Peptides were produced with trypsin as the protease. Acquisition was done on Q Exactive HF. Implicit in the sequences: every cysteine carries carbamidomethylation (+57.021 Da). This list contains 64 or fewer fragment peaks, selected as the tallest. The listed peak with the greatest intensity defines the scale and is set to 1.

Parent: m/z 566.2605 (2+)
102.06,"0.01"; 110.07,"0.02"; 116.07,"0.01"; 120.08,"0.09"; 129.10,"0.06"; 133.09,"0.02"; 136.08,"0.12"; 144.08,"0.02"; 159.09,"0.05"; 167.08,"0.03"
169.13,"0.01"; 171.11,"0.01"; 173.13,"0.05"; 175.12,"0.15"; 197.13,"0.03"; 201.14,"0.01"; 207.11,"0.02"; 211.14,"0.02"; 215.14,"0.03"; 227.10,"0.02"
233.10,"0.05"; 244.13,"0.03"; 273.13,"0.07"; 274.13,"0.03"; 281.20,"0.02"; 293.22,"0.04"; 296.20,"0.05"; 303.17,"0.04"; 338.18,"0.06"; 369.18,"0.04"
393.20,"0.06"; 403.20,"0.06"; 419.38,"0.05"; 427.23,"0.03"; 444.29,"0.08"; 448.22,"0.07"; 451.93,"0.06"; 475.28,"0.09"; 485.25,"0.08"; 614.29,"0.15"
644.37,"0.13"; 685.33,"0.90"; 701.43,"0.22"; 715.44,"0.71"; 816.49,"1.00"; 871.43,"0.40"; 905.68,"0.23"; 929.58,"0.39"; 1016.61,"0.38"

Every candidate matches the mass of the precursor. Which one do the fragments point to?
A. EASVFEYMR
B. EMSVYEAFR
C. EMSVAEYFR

EMSVAEYFR, labeled C. Matches (b and y ions) = 1 for A, 3 for B and 5 for C.

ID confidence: very high
Matched peaks: {"a1": 102.06, "imm F": 120.08, "imm Y": 136.08, "y1": 175.12, "a2": 233.10, "y3": 485.25, "y4": 614.29, "y5": 685.33, "y7": 871.43}
Probable co-eluting peptide: LSLTGTLVVAR, 2+, precursor 565.35. Ions: y4 444.29, y7 715.44, y8 816.49, y9 929.58, y10 1016.61